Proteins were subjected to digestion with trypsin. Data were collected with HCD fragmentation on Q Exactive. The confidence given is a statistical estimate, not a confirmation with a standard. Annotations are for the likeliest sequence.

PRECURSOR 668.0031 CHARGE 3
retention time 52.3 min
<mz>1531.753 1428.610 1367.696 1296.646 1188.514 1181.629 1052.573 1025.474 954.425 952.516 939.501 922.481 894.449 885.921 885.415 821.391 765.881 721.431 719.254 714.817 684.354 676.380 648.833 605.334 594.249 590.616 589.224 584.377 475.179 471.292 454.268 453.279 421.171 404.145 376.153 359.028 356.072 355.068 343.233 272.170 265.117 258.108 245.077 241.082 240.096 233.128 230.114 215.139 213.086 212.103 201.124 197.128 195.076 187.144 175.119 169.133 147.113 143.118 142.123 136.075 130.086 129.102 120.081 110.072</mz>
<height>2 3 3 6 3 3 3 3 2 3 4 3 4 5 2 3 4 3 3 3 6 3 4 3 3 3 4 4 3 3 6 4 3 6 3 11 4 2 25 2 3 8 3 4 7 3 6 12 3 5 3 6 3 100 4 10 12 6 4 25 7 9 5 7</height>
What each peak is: 147.11: y1; 343.23: y3; 471.29: y4; 584.38: y5; 721.43: y6; 939.50: y7; 1181.63: y9; 1296.65: y10; 648.83: y10^2; 1367.70: y11; 684.35: y11^2; 765.88: y12^2; 215.14: b2; 129.10: y1-H2O; 130.09: y1-NH3; 453.28: y4-H2O; 454.27: y4-NH3; 922.48: y7-NH3; 885.92: y14-NH3^2; 197.13: b2-H2O; 187.14: a2; 230.11: int(QE-CO); 240.10: int(QE-H2O); 245.08: int(DE); 258.11: int(QE); 421.17: int(QEY); 110.07: imm. H; 136.08: imm. Y
Candidate peptides: {"TIQEYADEIW[Dioxidation]HIQPVK": "90%"}
Modified residues: dioxidation on W10
Chemical formula: C91H136N22O29
Share of listed intensity explained: 68%
Bond coverage: 11 of 15
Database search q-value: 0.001